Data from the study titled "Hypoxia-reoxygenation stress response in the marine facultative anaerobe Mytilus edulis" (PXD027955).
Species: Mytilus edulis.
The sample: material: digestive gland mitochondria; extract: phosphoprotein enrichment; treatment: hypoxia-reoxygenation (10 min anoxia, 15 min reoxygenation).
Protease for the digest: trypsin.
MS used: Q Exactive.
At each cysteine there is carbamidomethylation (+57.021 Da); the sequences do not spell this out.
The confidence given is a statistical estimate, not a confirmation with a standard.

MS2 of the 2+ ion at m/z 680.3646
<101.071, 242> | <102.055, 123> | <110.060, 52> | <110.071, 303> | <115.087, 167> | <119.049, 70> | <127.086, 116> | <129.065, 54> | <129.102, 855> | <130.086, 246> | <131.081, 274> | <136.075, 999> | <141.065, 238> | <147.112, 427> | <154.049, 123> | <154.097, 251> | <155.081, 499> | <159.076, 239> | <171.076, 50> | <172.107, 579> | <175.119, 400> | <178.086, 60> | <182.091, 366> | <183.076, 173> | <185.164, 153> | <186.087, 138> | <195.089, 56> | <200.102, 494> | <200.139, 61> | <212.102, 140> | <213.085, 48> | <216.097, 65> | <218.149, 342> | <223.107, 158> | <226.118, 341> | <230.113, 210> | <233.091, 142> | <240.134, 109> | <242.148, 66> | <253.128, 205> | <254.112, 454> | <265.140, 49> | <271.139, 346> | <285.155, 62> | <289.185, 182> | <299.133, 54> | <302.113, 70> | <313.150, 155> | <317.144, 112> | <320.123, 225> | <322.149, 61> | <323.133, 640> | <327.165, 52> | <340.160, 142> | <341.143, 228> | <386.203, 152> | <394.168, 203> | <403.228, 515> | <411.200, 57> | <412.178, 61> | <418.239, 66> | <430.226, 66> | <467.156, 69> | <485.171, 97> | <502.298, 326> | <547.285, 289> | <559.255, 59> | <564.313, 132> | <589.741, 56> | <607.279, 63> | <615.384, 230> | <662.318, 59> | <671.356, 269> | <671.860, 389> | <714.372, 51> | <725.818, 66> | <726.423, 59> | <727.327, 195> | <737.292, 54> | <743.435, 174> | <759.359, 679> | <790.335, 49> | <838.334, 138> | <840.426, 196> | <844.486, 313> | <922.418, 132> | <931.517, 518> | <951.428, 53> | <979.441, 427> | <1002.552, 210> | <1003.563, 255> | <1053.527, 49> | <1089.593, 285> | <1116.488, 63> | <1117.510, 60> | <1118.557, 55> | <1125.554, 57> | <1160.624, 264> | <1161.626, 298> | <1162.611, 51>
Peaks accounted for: 129.102: y1-H2O | 172.107: a2 | 931.517: y9 | 403.228: y4 | 200.102: b2 | 254.112: b3-NH3 | 147.112: y1 | 671.860: p-H2O 2+ M+1 | 182.091: b2-H2O | 271.139: b3 | 218.149: y2 | 502.298: y5 | 844.486: y8 | 1161.626: y12 M+1 | 1089.593: y11 | 131.081: int(AS-CO) | 671.356: p-H2O 2+ | 1160.624: y12 | 1003.563: y10 M+1 | 130.086: y1-NH3 | 101.071: a1 | 159.076: int(AS) | 141.065: int(AS-H2O) | 615.384: y6 | 341.143: b4-NH3 | 230.113: int(TQ) | 1002.552: y10 | 253.128: b3-H2O | 840.426: b9-H2O | 727.327: b8-H2O | 289.185: y3 | 743.435: y7 | 183.076: b2-NH3 | 386.203: y4-NH3 | 340.160: b4-H2O | 212.102: int(TQ-H2O) | 186.087: int(NA) | 317.144: int(STQ) | 430.226: int(STQL) | 242.148: int(QL) | 285.155: int(VNA) | 200.139: y2-H2O | 412.178: b5-NH3 | 1125.554: b12-NH3 | 411.200: b5-H2O | 299.133: int(STQ-H2O) | 1053.527: b11-H2O
Possible identities:
- QAASASTQLVNAAK (99%)
Modifications: none; Elemental formula: C56H98N18O21; Calculated mass: 1358.7154 Da; Precursor error: -0.5 ppm; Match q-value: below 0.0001; From protein: TLN (MEDL_3174, A0A8S3Q0V7); Order taken from the database: Q1-A2